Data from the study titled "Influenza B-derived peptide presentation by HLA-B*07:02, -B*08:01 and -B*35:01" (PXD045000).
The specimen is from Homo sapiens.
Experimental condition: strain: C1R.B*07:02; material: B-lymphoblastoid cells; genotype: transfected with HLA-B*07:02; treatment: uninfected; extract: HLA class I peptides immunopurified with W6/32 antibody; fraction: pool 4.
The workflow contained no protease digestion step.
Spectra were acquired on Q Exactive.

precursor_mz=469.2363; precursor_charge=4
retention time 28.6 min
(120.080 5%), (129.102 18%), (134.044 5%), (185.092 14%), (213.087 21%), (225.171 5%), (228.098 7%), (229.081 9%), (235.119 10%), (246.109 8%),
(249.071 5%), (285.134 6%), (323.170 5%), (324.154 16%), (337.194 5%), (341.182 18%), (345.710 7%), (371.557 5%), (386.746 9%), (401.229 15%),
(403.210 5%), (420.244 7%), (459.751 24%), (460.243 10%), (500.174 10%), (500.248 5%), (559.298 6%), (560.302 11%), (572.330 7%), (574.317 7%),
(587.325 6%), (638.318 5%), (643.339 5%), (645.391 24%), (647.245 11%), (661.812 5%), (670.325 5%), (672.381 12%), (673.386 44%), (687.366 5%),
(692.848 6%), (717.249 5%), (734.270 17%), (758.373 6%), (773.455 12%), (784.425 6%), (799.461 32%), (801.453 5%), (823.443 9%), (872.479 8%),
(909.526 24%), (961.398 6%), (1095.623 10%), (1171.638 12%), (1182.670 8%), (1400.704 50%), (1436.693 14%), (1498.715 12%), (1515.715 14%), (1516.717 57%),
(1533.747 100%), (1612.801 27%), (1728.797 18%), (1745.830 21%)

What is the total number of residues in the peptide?
It has 16 residues.

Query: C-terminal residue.
Aspartate (D)

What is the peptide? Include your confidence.
KPDPPHIKNLSFHNDD
Confidence: very strong

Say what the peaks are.
- F immonium, 120.080
- y1, 134.044
- y2, 249.071
- b3-H2O, 323.170
- b3-NH3, 324.154
- b3, 341.182
- y4, 500.174
- y5, 647.245
- y11-NH3++, 661.812
- y11++, 670.325
- y6-NH3, 717.249
- y6, 734.270
- y13-H2O++, 758.373
- y8, 961.398
- y12, 1436.693
- y13-H2O, 1515.715
- y13-NH3, 1516.717
- y13, 1533.747
- y15-NH3, 1728.797
- y15, 1745.830

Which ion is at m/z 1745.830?
m/z 1745.830 corresponds to y15, i.e. the last 15 residues (PDPPHIKNLSFHNDD), charge 1+.

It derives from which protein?
Interleukin-13 receptor subunit alpha-1 (IL13RA1, P78552), residues 227 to 242.

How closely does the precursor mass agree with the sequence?
The mass error is +2.3 ppm, as the calculated m/z is 469.2352.

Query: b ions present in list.
b3.